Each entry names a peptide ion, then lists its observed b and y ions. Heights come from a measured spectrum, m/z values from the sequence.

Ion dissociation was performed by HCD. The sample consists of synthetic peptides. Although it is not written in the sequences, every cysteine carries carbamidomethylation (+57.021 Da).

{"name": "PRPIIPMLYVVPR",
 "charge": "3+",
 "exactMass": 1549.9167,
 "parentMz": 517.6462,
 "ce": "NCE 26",
 "mz": [175.119,232.653,254.161,272.172,289.195,317.190,337.721,371.240,373.732,403.241,459.783,464.298,470.309,487.778,541.315,577.382,590.849,633.372,746.456,805.475,877.496,918.559,974.549,1081.623],
 "relInt": [3,2,2,12,8,16,56,36,8,21,28,13,66,35,12,73,4,100,42,66,11,38,10,5],
 "ion": ["y1","b4++","b2","y2","b5++","y5++","b6++","y3","y6++","b7++","b8++","b4","y4","y8++","b9++","b5","b10++","y5","y6","b7","y7","b8","y8","b9"]}

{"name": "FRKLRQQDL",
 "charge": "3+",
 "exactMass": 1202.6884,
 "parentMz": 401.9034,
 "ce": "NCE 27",
 "mz": [132.102,247.129,304.177,351.232,415.261,432.272,479.291,536.804],
 "relInt": [14,5,2,4,10,2,24,100],
 "ion": ["y1","y2","b2","b5++","b6++","b3","b7++","b8++"]}

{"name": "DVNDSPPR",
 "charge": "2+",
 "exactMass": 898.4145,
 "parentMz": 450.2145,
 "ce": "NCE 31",
 "mz": [175.119,215.103,272.172,329.146,369.224,444.173,456.257,571.283,685.326],
 "relInt": [18,26,8,3,44,2,100,31,90],
 "ion": ["y1","b2","y2","b3","y3","b4","y4","y5","y6"]}

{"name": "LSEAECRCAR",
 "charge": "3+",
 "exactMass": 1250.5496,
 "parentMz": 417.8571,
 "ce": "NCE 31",
 "mz": [175.119,201.123,361.663,406.187,426.184,461.703,526.224,569.740],
 "relInt": [4,3,8,2,2,17,29,100],
 "ion": ["y1","b2","y5++","y3","y6++","y7++","y8++","y9++"]}

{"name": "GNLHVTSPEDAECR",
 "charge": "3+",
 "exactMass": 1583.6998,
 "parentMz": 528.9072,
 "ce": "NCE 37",
 "mz": [172.072,175.119,335.150,403.711,422.215,438.679,464.192,521.283,535.229,622.331,650.256,709.363,779.299,876.352],
 "relInt": [6,18,53,3,31,18,35,32,66,11,100,29,42,11],
 "ion": ["b2","y1","y2","b8++","b4","y7++","y3","b5","y4","b6","y5","b7","y6","y7"]}

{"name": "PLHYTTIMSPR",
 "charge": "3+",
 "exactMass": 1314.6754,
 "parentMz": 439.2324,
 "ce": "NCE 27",
 "mz": [175.119,245.626,272.172,302.168,306.661,357.184,359.204,490.244,511.266,603.328,612.314,704.376,713.362,805.424,826.446,968.487],
 "relInt": [6,4,9,2,6,5,35,100,5,24,5,11,21,1,4,1],
 "ion": ["y1","y4++","y2","y5++","b5++","b6++","y3","y4","b4","y5","b5","y6","b6","y7","b7","y8"]}

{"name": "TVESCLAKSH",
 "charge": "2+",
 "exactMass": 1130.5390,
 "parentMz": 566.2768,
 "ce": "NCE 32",
 "mz": [156.077,201.123,243.109,330.166,358.181,371.204,401.697,442.241,466.219,515.753,555.325,715.356,761.350,802.388,931.430,976.477],
 "relInt": [43,80,26,14,7,28,15,38,24,13,16,22,4,59,100,8],
 "ion": ["y1","b2","y2","b3","y6++","y3","y7++","y4","y8++","y9++","y5","y6","b7","y7","y8","b9"]}

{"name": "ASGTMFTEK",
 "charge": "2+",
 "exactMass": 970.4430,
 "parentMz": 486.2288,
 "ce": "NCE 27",
 "mz": [147.113,159.076,216.098,276.155,317.146,377.203,450.710,524.271,655.312,756.360,813.381,900.413],
 "relInt": [15,38,2,6,2,12,2,20,28,16,100,37],
 "ion": ["y1","b2","b3","y2","b4","y3","y8++","y4","y5","y6","y7","y8"]}